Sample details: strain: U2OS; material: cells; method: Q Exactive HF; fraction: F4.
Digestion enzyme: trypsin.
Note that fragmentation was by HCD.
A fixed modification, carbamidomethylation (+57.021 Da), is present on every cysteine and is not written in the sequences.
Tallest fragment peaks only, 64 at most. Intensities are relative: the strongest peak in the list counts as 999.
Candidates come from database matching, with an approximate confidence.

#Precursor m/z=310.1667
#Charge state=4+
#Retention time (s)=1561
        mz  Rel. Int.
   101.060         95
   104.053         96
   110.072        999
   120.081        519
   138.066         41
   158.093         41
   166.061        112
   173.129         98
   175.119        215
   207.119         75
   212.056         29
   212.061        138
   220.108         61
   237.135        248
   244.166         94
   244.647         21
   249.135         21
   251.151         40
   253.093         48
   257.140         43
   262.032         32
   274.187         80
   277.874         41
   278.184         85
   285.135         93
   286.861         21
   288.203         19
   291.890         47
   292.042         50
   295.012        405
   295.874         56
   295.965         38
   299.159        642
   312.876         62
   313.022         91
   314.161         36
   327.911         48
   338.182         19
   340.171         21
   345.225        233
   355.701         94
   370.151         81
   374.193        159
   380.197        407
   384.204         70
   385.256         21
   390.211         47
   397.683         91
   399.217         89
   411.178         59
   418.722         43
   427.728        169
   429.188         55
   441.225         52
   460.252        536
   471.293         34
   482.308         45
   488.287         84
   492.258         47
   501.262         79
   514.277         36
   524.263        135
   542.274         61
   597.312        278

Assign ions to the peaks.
{"110.072": "immonium H", "120.081": "immonium F", "158.093": "y1-NH3", "175.119": "y1", "237.135": "b2", "251.151": "internal IH", "253.093": "internal HD", "257.140": "internal HF-CO", "274.187": "y2", "285.135": "internal HF", "299.159": "y5^2+", "338.182": "internal SIH", "345.225": "y3", "355.701": "y6^2+", "380.197": "y10^3+", "384.204": "b3", "390.211": "y7-H2O^2+", "399.217": "y7^2+", "418.722": "y8-H2O^2+", "427.728": "y8^2+", "429.188": "internal HFGS", "441.225": "b4", "460.252": "y4", "492.258": "y9-H2O^2+", "501.262": "y9^2+", "597.312": "y5"}

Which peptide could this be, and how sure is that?
- VHFGSIHDAVR - 99%